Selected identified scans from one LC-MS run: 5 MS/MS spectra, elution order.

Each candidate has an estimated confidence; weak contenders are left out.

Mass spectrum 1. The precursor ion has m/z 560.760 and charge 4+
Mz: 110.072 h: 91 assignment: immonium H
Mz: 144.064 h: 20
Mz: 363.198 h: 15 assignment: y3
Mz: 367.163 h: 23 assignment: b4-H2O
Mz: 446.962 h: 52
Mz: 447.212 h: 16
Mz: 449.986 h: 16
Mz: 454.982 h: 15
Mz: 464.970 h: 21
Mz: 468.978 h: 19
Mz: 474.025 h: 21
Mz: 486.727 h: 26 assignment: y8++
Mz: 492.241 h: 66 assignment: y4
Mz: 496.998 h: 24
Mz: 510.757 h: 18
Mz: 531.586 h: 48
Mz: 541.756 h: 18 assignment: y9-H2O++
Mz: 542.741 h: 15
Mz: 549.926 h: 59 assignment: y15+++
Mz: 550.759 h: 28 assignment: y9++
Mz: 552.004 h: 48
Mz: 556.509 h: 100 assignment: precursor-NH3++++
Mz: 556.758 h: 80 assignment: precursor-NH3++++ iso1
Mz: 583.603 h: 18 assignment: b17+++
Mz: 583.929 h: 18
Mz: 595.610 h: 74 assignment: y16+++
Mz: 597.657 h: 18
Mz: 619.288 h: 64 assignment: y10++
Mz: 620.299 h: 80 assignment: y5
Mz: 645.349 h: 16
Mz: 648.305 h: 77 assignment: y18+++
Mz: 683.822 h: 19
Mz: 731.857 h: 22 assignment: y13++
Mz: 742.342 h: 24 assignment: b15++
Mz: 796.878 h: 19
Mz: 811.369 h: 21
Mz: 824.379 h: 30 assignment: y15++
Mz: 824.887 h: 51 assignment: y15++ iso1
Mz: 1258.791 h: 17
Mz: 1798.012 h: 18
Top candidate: (pyro)-QSVSAHGQAGPHQQSHQESTR
Certainty: 99%
Other candidates: n/a

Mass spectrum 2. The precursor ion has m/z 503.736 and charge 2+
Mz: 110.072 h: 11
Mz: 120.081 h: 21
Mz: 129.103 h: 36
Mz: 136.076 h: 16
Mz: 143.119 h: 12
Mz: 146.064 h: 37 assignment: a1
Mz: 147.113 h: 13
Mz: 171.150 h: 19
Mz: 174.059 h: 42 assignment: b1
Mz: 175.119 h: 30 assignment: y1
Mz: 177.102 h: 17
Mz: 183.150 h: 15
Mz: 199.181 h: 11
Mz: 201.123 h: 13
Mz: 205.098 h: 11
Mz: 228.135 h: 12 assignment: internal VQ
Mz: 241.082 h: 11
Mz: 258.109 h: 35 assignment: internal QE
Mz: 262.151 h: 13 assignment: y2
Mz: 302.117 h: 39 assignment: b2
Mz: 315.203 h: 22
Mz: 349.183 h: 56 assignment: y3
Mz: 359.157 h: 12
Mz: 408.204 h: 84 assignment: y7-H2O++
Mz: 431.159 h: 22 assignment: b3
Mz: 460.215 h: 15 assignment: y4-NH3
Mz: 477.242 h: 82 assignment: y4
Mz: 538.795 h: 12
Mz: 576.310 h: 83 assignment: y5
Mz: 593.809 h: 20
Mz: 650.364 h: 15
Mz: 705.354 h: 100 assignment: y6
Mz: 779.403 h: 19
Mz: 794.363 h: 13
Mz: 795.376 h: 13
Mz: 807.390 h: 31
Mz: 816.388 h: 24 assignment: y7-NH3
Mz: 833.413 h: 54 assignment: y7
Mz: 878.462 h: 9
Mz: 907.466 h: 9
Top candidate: (ac)-MQEVQSSR
Certainty: 99%
Other candidates: n/a

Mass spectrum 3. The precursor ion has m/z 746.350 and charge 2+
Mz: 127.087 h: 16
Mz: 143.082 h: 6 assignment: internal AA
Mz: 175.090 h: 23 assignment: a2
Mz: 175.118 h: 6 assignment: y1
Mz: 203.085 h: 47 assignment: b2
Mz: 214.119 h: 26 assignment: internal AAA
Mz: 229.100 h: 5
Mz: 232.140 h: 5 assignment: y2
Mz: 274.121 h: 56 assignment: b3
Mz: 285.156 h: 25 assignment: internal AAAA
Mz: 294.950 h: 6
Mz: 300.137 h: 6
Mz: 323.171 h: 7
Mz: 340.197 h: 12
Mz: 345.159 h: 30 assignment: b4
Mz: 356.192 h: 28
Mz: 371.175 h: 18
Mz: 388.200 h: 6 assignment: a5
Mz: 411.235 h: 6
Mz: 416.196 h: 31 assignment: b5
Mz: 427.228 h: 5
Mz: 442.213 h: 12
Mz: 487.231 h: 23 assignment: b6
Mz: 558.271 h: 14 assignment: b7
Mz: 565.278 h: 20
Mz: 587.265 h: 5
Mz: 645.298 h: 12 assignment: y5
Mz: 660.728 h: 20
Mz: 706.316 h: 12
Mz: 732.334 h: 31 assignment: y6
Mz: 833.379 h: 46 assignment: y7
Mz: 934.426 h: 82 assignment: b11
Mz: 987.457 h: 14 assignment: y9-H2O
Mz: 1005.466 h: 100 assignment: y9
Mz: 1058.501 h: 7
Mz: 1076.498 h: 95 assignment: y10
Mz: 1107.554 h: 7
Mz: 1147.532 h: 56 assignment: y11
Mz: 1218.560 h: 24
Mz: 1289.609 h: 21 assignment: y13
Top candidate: AMAAAAATTSSYYGR
Certainty: 99%
Other candidates: n/a

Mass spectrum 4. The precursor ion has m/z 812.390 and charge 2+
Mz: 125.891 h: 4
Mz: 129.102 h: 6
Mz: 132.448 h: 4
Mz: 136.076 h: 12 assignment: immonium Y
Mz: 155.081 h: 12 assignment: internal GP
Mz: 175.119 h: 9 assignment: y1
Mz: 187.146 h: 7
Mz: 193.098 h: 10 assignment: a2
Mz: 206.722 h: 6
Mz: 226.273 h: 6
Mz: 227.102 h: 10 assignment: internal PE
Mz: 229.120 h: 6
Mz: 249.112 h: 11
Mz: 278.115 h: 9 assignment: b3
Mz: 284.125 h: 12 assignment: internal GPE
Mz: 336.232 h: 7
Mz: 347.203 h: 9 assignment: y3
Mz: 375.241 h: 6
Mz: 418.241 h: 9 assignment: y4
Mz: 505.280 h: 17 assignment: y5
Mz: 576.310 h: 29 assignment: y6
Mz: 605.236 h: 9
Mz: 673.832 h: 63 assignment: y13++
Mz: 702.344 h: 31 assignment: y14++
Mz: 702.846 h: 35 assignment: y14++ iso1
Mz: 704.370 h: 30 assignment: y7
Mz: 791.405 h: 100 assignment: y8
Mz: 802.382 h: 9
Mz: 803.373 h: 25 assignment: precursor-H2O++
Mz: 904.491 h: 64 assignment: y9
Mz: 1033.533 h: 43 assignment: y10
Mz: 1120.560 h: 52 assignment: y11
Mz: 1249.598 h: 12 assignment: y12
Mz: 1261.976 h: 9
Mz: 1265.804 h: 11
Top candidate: GYGPESELSQASAATR
Certainty: 99%
Other candidates: n/a

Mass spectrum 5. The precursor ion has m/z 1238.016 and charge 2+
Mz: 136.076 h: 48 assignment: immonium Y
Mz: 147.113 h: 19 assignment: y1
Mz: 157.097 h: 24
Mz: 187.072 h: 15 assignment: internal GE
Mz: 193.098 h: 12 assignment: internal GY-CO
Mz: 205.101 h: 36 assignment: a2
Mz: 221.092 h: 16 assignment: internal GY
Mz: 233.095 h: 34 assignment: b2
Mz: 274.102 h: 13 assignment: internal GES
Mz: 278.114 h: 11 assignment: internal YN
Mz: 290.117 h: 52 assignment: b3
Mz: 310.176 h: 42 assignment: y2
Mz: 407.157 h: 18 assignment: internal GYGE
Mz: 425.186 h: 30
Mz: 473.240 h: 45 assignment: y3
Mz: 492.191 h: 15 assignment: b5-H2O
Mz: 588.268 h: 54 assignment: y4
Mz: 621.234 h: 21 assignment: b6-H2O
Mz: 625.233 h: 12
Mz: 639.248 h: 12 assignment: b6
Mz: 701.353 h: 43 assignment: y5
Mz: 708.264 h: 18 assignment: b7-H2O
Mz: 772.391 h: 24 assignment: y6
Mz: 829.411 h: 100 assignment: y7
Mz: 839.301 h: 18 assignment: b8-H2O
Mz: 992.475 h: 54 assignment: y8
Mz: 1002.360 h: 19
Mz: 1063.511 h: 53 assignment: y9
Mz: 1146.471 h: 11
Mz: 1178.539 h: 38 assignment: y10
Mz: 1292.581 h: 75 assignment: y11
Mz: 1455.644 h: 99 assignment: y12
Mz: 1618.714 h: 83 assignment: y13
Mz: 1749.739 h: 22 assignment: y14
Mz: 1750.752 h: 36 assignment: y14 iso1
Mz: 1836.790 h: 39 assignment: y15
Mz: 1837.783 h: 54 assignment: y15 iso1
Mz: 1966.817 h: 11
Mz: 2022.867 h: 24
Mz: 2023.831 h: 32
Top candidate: TMGYGESMYYNDAYGALDYYK
Certainty: 99%
Other candidates: n/a

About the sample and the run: The sample comes from Homo sapiens. Ions fragmented via HCD.